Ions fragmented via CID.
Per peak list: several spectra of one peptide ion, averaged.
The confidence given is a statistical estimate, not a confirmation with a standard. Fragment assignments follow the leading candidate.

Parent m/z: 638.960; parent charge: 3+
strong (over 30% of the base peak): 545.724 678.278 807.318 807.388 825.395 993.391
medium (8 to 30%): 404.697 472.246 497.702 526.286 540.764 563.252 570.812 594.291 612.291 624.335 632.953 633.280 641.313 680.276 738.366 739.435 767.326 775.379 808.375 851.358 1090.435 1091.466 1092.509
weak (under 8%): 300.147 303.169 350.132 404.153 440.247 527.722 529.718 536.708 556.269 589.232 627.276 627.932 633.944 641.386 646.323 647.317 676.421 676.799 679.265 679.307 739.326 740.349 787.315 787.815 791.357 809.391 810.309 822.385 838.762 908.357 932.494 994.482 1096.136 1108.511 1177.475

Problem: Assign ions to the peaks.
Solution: 563.252 -> y(4); 678.278 -> y(5); 807.318 -> y(6); 404.153 -> y(6) 2+; 993.391 -> y(7); 1090.435 -> y(8); 545.724 -> y(8) 2+; 1177.475 -> y(9); 589.232 -> y(9) 2+; 787.315 -> y(13) 2+; 851.358 -> y(14) 2+; 526.286 -> b(5); 738.366 -> b(7); 825.395 -> b(8); 1108.511 -> b(10); 676.799 -> b(12) 2+; 536.708 -> y(8)-H2O 2+; 303.169 -> b(6)-H2O 2+; 807.388 -> b(8)-H2O; 808.375 -> b(8)-NH3; 404.697 -> b(8)-NH3 2+; 632.953 -> precursor-H2O 3+; 633.280 -> precursor-NH3 3+; 787.815 -> y(13) 2+ iso1; 809.391 -> b(8)-NH3 iso1

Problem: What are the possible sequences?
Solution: NVKPSPDSPWEDC(+57.02)IDR
Confidence in the match: 0.99